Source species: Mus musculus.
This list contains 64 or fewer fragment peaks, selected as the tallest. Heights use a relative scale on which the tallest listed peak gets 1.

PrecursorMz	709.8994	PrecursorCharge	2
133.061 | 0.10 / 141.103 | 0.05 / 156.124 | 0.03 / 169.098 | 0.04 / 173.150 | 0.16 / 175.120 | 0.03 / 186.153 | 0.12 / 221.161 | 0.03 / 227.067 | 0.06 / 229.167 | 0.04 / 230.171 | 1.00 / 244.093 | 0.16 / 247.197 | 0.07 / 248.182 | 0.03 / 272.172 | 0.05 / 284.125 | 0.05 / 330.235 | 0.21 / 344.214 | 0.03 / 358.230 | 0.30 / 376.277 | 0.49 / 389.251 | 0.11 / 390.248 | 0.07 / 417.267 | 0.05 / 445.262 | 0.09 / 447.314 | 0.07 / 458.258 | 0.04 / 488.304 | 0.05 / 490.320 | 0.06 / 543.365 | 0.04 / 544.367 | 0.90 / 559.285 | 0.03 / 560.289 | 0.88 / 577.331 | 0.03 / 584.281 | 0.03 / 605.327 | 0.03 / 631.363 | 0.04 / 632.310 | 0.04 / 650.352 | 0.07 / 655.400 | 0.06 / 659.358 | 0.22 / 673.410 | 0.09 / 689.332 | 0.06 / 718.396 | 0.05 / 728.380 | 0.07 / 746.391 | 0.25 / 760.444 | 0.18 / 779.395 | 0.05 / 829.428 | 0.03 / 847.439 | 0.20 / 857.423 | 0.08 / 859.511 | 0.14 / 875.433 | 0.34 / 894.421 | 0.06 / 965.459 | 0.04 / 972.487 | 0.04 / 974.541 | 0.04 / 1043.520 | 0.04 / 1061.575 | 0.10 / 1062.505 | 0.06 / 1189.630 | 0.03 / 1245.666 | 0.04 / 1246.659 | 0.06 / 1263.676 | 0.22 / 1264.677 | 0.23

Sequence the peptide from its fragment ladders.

With m/z 709.8994 and charge 2+, the precursor has a neutral mass of 1417.784 Da.

y series (read from the C-terminus; start 19.018, water plus a proton):
y1 376.277: +357.259 = K(+229.16)
y2 447.314: +71.037 = A
y3 544.367: +97.053 = P
y4 673.410: +129.043 = E
y5 760.444: +87.034 = S
y6 859.511: +99.067 = V
y7 974.541: +115.030 = a mass that would fit D
y8 1061.575: +87.034 = S
From the end of the y ladder to the whole peptide (MH+): 357.22 = Q with the terminal +229.16

b-ion series, N-terminus onward, starting at 1.007 (a proton):
b1 358.230: +357.223 = Q with the terminal +229.16
b2 445.262: +87.032 = S
b3 560.289: +115.027 = a mass that would fit D
b4 659.358: +99.069 = V
b5 746.391: +87.033 = S
b6 875.433: +129.042 = E
b7 972.487: +97.054 = P
b8 1043.520: +71.033 = A
Last b -> MH+ - H2O (whole peptide): 357.26 = K(+229.16)

These steps get as far as (+229.16)-QS[gap 115.027]VSEPAK(+229.16), leaving the gaps open.

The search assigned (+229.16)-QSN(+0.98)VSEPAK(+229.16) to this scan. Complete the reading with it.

Gap 115.027 -> N(+0.98) (115.027)
Peptide mass: 1417.782 Da (calculated).

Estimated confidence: firm, 99%
Assignments:
  230.17 whole tag
  544.37 y(3)
  560.29 b(3)
  376.28 y(1)
  875.43 b(6)
  358.23 b(1)
  746.39 b(5)
  659.36 b(4)
  330.24 a(1)
  847.44 a(6)
  760.44 y(5)
  859.51 y(6)
  1061.58 y(8)
  673.41 y(4)
  445.26 b(2)
  857.42 b(6)-18
  447.31 y(2)
  728.38 b(5)-18
  655.40 y(4)-18
  141.10 internal PA-28
  718.40 a(5)
  417.27 a(2)
  972.49 b(7)
  169.10 internal PA
  631.36 a(4)
  1043.52 b(8)
  974.54 y(7)